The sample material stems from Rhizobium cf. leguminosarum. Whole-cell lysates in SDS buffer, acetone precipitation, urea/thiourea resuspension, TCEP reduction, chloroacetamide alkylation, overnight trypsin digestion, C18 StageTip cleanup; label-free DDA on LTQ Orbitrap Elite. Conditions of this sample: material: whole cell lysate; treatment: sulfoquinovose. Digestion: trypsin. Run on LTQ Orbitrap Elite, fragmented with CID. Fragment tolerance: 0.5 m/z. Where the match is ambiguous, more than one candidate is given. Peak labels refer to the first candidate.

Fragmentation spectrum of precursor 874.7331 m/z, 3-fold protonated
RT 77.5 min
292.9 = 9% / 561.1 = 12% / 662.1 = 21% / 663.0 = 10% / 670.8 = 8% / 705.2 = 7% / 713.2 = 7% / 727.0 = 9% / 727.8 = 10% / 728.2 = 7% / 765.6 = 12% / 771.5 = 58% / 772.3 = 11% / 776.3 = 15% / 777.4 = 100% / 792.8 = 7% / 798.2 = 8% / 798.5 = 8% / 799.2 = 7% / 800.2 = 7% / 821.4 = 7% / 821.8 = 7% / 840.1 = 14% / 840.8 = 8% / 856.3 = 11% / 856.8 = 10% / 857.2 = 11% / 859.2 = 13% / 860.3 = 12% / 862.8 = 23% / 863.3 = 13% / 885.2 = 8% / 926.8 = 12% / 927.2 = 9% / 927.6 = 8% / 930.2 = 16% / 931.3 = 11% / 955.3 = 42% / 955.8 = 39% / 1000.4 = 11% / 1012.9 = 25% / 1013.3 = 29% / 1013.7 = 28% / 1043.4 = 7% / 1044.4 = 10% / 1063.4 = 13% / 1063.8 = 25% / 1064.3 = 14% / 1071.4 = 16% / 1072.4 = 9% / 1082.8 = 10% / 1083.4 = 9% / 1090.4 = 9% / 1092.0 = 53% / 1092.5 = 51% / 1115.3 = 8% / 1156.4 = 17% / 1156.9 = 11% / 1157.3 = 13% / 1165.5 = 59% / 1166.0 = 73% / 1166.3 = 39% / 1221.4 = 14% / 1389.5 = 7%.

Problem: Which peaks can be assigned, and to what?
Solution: y10 = 1156.4 | y12 2+ = 670.8 | y13 2+ = 727.8 | y15 2+ = 840.8 | y17 2+ = 926.8 | y18 2+ = 955.3 | y19 2+ = 1013.3 | y20 2+ = 1063.8 | y21 2+ = 1092.0 | y22 2+ = 1166.0 | y22 3+ = 777.4 | b6 = 713.2 | b8 = 885.2 | b16 2+ = 856.3 | y5 or y15 3+ = 561.1 | y6 or y12-H2O 2+ = 662.1

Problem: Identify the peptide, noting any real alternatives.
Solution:
#1 YEFGTDGDGNIILADEIHTPDSSR, 99%

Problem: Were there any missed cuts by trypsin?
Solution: None.

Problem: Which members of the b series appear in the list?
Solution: b6, b8 and b16.